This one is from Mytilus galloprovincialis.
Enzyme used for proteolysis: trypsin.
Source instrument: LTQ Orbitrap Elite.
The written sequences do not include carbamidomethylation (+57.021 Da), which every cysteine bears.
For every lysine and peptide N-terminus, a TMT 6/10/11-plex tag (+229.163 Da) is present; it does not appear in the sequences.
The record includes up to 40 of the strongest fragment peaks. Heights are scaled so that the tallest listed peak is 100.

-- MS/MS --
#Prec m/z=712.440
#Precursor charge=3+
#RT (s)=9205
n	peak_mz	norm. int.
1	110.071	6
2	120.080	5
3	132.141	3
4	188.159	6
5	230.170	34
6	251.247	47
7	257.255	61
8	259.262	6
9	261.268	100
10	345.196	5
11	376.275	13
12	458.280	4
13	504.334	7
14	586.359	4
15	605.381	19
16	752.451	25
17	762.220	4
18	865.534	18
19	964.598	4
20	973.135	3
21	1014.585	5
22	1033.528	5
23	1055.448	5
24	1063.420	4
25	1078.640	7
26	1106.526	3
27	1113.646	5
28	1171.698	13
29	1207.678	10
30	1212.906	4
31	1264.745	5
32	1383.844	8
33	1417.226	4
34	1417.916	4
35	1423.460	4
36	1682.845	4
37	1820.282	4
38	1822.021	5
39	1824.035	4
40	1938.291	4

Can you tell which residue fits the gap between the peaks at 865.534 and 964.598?
Gap 99.064: valine (V), residue mass 99.068.

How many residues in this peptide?
Number of residues: 12.

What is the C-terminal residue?
Lysine, i.e. K.

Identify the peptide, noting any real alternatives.
1. DLKLENVLFTQK	very strong

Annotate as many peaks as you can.
y1 376.275 | y2 504.334 | y3 605.381 | y4 752.451 | y5 865.534 | y6 964.598 | y7 1078.640 | y8 1207.678 | b1 345.196 | b2 458.280 | b6 1171.698 | b6^2 586.359 | b8 1383.844 | imm. F 120.080 | intact tag 230.170